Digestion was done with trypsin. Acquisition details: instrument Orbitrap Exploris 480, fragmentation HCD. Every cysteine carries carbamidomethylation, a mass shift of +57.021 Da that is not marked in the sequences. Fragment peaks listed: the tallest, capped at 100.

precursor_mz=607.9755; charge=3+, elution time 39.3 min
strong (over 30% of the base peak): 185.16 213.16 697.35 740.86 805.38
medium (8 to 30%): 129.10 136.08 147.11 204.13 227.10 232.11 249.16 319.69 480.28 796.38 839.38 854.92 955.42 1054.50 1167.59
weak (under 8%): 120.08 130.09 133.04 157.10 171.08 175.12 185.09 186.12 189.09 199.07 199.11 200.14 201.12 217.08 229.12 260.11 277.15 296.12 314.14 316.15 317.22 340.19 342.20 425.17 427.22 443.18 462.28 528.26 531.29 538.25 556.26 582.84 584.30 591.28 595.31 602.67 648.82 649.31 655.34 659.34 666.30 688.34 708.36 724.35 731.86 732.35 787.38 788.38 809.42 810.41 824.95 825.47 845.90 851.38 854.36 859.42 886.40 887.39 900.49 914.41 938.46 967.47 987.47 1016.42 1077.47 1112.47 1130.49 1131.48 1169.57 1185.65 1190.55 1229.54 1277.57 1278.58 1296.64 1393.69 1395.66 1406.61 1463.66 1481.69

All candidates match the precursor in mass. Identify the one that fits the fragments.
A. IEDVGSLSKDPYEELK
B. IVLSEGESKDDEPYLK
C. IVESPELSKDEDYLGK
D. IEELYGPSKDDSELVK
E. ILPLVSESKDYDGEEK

Choice C, IVESPELSKDEDYLGK. A count of matched b and y ions gives 2 for A, 4 for B, 21 for C, 4 for D and 2 for E.

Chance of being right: 99%
Assignments:
- y1-18, 129.10
- y1-17, 130.09
- immonium Y, 136.08
- y1, 147.11
- int(SP-28), 157.10
- int(SP), 185.09
- a2, 185.16
- y2-18, 186.12
- int(ES-28), 189.09
- int(ES-18), 199.07
- int(PE-28), 199.11
- int(LS), 201.12
- y2, 204.13
- b2, 213.16
- int(ES), 217.08
- int(PE), 227.10
- int(VE), 229.12
- int(YL-28), 249.16
- int(YL), 277.15
- int(ESP-18), 296.12
- int(ESP), 314.14
- int(VES), 316.15
- y3, 317.22
- int(PEL), 340.19
- b3, 342.20
- int(ESPE), 443.18
- y4, 480.28
- y10^2, 584.30
- y5, 595.31
- y11^2, 648.82
- b6, 655.34
- y12-18^2, 688.34
- y12^2, 697.35
- y6, 724.35
- y13-18^2, 731.86
- y13-17^2, 732.35
- y13^2, 740.86
- y14-18^2, 796.38
- y14^2, 805.38
- y7, 839.38
- y15^2, 854.92
- y8, 967.47
- y9, 1054.50
- y10, 1167.59
- y11, 1296.64
- y12, 1393.69